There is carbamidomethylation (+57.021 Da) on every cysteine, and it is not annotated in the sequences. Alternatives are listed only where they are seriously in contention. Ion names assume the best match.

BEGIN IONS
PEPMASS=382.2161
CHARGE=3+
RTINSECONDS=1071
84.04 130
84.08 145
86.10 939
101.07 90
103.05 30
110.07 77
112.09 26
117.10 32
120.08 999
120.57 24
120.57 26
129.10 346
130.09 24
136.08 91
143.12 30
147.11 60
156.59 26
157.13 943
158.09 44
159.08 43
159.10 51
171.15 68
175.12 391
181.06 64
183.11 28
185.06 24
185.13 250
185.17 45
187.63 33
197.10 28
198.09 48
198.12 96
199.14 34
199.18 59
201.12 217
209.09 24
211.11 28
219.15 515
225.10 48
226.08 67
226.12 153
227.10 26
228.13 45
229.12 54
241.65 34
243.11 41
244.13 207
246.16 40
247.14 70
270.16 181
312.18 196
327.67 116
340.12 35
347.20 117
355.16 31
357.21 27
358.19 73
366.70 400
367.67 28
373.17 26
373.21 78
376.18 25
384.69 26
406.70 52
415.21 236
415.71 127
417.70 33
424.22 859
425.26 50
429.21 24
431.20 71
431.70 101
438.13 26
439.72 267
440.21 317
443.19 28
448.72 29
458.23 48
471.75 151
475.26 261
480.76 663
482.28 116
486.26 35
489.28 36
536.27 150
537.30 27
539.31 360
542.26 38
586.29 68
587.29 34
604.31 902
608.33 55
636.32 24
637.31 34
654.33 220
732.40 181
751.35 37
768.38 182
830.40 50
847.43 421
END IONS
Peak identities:
175.12 → y1 +R
246.16 → y2 +A
347.20 → y3 +T
475.26 → y4 +Q
604.31 → y5 +E
732.40 → y6 +K
366.70 → y6^2
847.43 → y7 +D
424.22 → y7^2
480.76 → y8^2 +L
537.30 → y9^2 +L
185.13 → b2 +AL
158.09 → y1-17
458.23 → y4-17
586.29 → y5-18
358.19 → y6-17^2
830.40 → y7-17
415.21 → y7-18^2
415.71 → y7-17^2
471.75 → y8-18^2
157.13 → a2
201.12 → int(LD-28)
229.12 → int(LD)
244.13 → int(DK)
355.16 → int(DKE-18)
357.21 → int(LDK)
373.17 → int(DKE)
486.26 → int(LDKE)
84.04 → Imm-E-18
84.08 → Imm-K-17
86.10 → Imm-L/I
101.07 → Imm-Q
112.09 → Imm-R-17
Assignment: ALLDKEQTAR [99%]
Modified residues: none | Calculated monoisotopic mass: 1143.6248 Da | Precursor error: +1.5 ppm | Cleavages seen: 9 of 9 | From protein: Condensin complex subunit capg-1 (capg-1, G5EFJ4) | Protein positions: 238-247 | Taxon: Caenorhabditis elegans | Stretches of unproven order: none
Another precursor seems to contribute: FVQNDGGLHR, 3+, precursor 381.53. Ions: b2 247.14, y2 312.18, y3 425.26, y4 482.28, y5 539.31, y6 654.33, y7 768.38

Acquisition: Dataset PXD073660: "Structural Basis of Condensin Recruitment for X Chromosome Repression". The biological source of the sample is Caenorhabditis elegans. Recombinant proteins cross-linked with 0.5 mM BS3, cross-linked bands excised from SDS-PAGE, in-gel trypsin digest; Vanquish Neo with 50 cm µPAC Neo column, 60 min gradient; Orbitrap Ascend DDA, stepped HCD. Recorded for this sample: treatment: BS3 cross-linking; dose: 0.5 mM BS3; extract: in-gel trypsin digest of cross-linked bands. Proteins were digested with trypsin. Data were collected on Orbitrap Ascend.